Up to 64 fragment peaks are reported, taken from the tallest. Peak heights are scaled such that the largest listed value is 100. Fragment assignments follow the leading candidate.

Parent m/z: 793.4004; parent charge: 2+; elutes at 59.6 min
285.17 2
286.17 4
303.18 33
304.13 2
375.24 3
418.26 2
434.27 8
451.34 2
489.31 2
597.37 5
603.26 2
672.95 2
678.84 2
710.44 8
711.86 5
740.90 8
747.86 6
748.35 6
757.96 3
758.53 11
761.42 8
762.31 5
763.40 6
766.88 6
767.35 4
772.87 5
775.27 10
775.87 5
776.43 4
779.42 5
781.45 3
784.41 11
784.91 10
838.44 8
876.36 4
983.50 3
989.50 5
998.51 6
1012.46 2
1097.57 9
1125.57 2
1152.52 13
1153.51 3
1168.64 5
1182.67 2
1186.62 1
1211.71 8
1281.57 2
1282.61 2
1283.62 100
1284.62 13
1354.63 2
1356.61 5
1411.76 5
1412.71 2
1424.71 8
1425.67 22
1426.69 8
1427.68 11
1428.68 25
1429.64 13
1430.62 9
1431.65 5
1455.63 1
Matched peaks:
- y2-H2O, 285.17
- y2-NH3, 286.17
- y2, 303.18
- y3, 418.26
- b1, 434.27
- y4, 489.31
- b2, 597.37
- b3, 710.44
- y6, 748.35
- precursor-H2O++, 784.41
- b4, 838.44
- y7, 876.36
- y8, 989.50
- b5, 998.51
- b6, 1097.57
- y9, 1152.52
- y9 isotope, 1153.51
- b7, 1168.64
- b8, 1283.62
- b8 isotope, 1284.62
- b9, 1411.76
- b9 isotope, 1412.71
Rank 1: (+304.21)-EYLQC(+57.02)VADQR 99%
Mods: a TMTpro tag on the N-terminus and carbamidomethylation on C5
Calculated monoisotopic mass: 1584.7891 Da
Precursor mass error: -1.8 ppm
Matched intensity: 51%
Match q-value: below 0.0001
From protein: Ribonucleoside-diphosphate reductase subunit beta (KY5_5350c, A0A291QFN3)
Neutral mass: 1584.786 Da
Order taken from the database: none

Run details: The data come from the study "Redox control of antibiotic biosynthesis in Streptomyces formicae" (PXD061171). Source organism: Streptomyces formicae. Digestion protease: trypsin. Setup: Orbitrap Eclipse, CID. Fragment tolerance: 0.5 m/z.